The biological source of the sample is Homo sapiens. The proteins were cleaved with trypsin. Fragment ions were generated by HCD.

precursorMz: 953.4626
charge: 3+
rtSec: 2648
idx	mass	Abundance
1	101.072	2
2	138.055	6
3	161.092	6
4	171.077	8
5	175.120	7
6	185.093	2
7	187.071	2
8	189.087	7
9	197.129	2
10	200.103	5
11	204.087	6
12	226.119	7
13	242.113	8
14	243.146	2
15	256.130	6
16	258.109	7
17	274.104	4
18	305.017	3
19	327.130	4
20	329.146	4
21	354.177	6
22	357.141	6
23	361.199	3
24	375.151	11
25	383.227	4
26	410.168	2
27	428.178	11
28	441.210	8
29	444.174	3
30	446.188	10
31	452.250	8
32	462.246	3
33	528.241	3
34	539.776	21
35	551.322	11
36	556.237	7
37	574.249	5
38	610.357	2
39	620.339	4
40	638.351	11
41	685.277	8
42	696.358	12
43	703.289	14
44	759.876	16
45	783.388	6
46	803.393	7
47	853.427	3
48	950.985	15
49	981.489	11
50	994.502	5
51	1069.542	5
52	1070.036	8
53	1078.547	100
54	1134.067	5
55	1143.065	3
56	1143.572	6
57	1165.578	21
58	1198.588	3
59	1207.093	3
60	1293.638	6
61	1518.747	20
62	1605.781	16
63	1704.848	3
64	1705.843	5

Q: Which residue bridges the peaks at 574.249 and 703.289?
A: A gap of 129.040 fits glutamate (E), residue mass 129.043.

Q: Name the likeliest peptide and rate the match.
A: TSADAQEPASPVVSPQQSPPTSPHTWR
Estimated probability: 99%

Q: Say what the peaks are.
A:
  101.072 Imm-Q
  161.092 a2
  171.077 b2-H2O
  175.120 y1
  185.093 internal-SP
  187.071 internal-AD
  189.087 b2
  197.129 internal-PV
  200.103 internal-AQ
  226.119 internal-PQ
  242.113 b3-H2O
  256.130 internal-PAS
  258.109 internal-QE
  274.104 internal-SAD
  329.146 internal-AQE
  354.177 internal-PQQ
  357.141 b4-H2O
  361.199 y2
  375.151 b4
  383.227 internal-SPVV
  428.178 b5-H2O
  441.210 internal-SPQQ
  444.174 internal-DAQE
  446.188 b5
  452.250 internal-PASPV
  462.246 y3
  539.776 y9^2
  551.322 internal-PASPVV
  556.237 b6-H2O
  574.249 b6
  685.277 b7-H2O
  696.358 y5
  703.289 b7
  759.876 y13^2
  783.388 y6
  803.393 y14^2
  950.985 y17^2
  981.489 y8
  994.502 y18^2
  1069.542 y20-H2O^2
  1070.036 y20-NH3^2
  1078.547 y9
  1134.067 y21-H2O^2
  1143.065 y21^2
  1143.572 y21^2+i
  1165.578 y10
  1198.588 y22-NH3^2
  1207.093 y22^2
  1293.638 y11
  1518.747 y13
  1605.781 y14
  1704.848 y15
  1705.843 y15+i